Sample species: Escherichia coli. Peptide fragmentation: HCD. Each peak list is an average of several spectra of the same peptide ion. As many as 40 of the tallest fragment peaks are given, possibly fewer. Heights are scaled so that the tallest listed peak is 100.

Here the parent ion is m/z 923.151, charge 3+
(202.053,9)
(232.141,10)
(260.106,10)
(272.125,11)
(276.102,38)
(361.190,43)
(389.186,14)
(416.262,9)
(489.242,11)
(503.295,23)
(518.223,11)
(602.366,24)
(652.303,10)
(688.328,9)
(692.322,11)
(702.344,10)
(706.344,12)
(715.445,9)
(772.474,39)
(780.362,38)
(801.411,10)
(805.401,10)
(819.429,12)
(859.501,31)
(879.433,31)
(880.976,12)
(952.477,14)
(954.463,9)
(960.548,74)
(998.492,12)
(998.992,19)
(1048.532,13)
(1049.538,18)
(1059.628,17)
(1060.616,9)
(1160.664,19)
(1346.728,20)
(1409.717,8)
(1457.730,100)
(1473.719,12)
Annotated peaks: 805.401 (y(15)-H2O++), 879.433 (y(16)-NH3++), 1457.730 (y(13))
Candidates:
- FYSGIILKAM(ox)GIPSSMFTVIFAMAR (0.25)
- FYSGIILKAMGIPSSM(ox)FTVIFAMAR (0.25)
- FYSGIILKAMGIPSSMFTVIFAM(ox)AR (0.10)
- something else (0.40)